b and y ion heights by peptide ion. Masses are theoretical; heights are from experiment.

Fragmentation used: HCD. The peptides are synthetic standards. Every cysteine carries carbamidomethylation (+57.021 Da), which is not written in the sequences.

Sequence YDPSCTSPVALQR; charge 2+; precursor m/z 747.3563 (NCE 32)
(175.119, 111) y(1)
(279.098, 121) b(2)
(303.178, 105) y(2)
(342.214, 26) y(6)++
(376.150, 11) b(3)
(385.730, 15) y(7)++
(416.262, 110) y(3)
(463.182, 28) b(4)
(487.299, 178) y(4)
(516.269, 50) y(9)++
(559.785, 19) y(10)++
(586.367, 36) y(5)
(608.311, 1000) y(11)++
(623.213, 30) b(5)
(665.825, 29) y(12)++
(683.420, 946) y(6)
(724.261, 18) b(6)
(770.452, 628) y(7)
(811.293, 18) b(7)
(871.500, 622) y(8)
(1031.530, 509) y(9)
(1118.562, 473) y(10)
(1215.615, 236) y(11)
(1330.642, 12) y(12)

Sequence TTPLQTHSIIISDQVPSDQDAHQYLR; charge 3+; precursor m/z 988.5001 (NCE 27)
(175.119, 30) y(1)
(203.103, 73) b(2)
(288.203, 23) y(2)
(358.696, 20) y(5)++
(394.214, 16) y(6)++
(413.239, 7) b(4)
(451.266, 38) y(3)
(451.728, 7) y(7)++
(515.757, 38) y(8)++
(541.298, 8) b(5)
(546.806, 34) b(10)++
(573.270, 20) y(9)++
(579.325, 57) y(4)
(603.348, 83) b(11)++
(616.786, 18) y(10)++
(642.346, 9) b(6)
(646.864, 23) b(12)++
(665.313, 1000) y(11)++
(704.378, 46) b(13)++
(714.847, 83) y(12)++
(716.384, 51) y(5)
(768.407, 93) b(14)++
(778.876, 33) y(13)++
(779.405, 46) b(7)
(787.421, 66) y(6)
(817.941, 77) b(15)++
(836.390, 10) y(14)++
(866.437, 36) b(8)
(879.906, 35) y(15)++
(902.448, 37) y(7)
(936.448, 40) y(16)++
(967.497, 10) b(18)++
(979.521, 91) b(9)
(992.990, 28) y(17)++
(1030.506, 59) y(8)
(1031.526, 16) b(19)++
(1049.532, 20) y(18)++
(1092.605, 142) b(10)
(1093.048, 42) y(19)++
(1124.558, 8) b(21)++
(1145.533, 24) y(9)
(1161.577, 62) y(20)++
(1193.088, 14) b(22)++
(1205.689, 147) b(11)
(1212.101, 56) y(21)++
(1232.565, 53) y(10)
(1257.117, 17) b(23)++
(1276.130, 19) y(22)++
(1292.721, 16) b(12)
(1329.618, 841) y(11)
(1381.199, 71) y(24)++
(1407.748, 52) b(13)
(1535.806, 51) b(14)
(1556.745, 16) y(13)
(1634.875, 124) b(15)
(1758.804, 12) y(15)

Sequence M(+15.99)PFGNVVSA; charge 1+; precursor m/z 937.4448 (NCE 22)
(245.095, 48) b(2)
(392.164, 140) b(3)
(449.185, 62) b(4)
(546.288, 62) y(6)
(563.228, 135) b(5)
(662.297, 840) b(6)
(693.357, 188) y(7)
(761.365, 1000) b(7)
(790.409, 41) y(8)
(848.397, 318) b(8)

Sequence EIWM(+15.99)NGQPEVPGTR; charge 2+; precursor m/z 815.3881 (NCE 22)
(175.119, 16) y(1)
(243.134, 13) b(2)
(276.167, 5) y(2)
(333.188, 20) y(3)
(429.213, 26) b(3)
(430.241, 1000) y(4)
(529.309, 72) y(5)
(576.249, 38) b(4)
(601.285, 23) y(11)++
(658.352, 11) y(6)
(690.292, 28) b(5)
(694.325, 245) y(12)++
(747.313, 36) b(6)
(750.867, 6) y(13)++
(755.405, 677) y(7)
(875.372, 216) b(7)
(883.463, 35) y(8)
(940.485, 74) y(9)
(972.424, 3) b(8)
(1054.528, 87) y(10)
(1101.467, 20) b(9)
(1200.535, 206) b(10)
(1201.563, 138) y(11)
(1297.588, 2) b(11)
(1387.642, 12) y(12)
(1455.657, 3) b(13)

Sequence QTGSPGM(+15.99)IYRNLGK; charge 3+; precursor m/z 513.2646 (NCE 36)
(147.113, 638) y(1)
(204.134, 543) y(2)
(216.134, 28) y(4)++
(230.114, 114) b(2)
(317.218, 59) y(3)
(375.716, 51) y(6)++
(431.261, 35) y(4)
(432.259, 122) y(7)++
(505.776, 102) y(8)++
(534.287, 242) y(9)++
(582.813, 1000) y(10)++
(587.362, 205) y(5)
(626.329, 38) y(11)++
(654.840, 118) y(12)++
(750.426, 711) y(6)
(863.510, 507) y(7)
(1010.545, 41) y(8)
(1067.567, 156) y(9)

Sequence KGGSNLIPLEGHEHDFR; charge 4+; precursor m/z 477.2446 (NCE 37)
(175.119, 99) y(1)
(186.124, 10) b(2)
(235.110, 5) y(5)+++
(279.156, 6) b(6)++
(287.640, 11) y(4)++
(322.187, 1000) y(2)
(330.177, 22) b(4)
(412.863, 39) y(10)+++
(420.691, 66) y(6)++
(437.214, 84) y(3)
(444.220, 274) b(5)
(449.202, 92) y(7)++
(513.723, 104) y(8)++
(557.304, 817) b(6)
(570.265, 126) y(9)++
(574.273, 186) y(4)
(618.791, 228) y(10)++
(670.388, 35) b(7)
(703.316, 172) y(5)
(840.375, 74) y(6)
(897.396, 211) y(7)
(1026.439, 185) y(8)
(1139.523, 57) y(9)

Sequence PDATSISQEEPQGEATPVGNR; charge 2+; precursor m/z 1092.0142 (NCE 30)
(175.119, 72) y(1)
(213.087, 67) b(2)
(284.124, 99) b(3)
(346.183, 247) y(3)
(385.172, 247) b(4)
(472.204, 121) b(5)
(542.305, 600) y(5)
(643.352, 119) y(6)
(714.389, 102) y(7)
(900.453, 91) y(9)
(1058.464, 126) b(10)
(1125.565, 1000) y(11)
(1254.607, 212) y(12)
(1383.650, 107) y(13)
(1598.740, 254) y(15)

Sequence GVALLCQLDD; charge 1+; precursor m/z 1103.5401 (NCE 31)
(157.097, 76) b(2)
(228.134, 694) b(3)
(249.072, 70) y(2)
(341.218, 1000) b(4)
(454.302, 693) b(5)
(490.214, 289) y(4)
(614.333, 145) b(6)
(650.245, 430) y(5)
(742.392, 196) b(7)
(763.329, 121) y(6)
(855.476, 158) b(8)

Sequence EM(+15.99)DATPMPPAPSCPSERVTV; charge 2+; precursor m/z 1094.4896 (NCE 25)
(463.149, 86) b(4)
(564.197, 463) b(5)
(698.848, 597) y(13)++
(787.431, 191) y(7)
(792.290, 535) b(7)
(812.895, 429) y(15)++
(863.419, 153) y(16)++
(985.426, 66) b(18)++
(1057.433, 230) b(10)
(1131.546, 640) y(10)
(1299.636, 81) y(12)
(1396.689, 1000) y(13)
(1624.782, 248) y(15)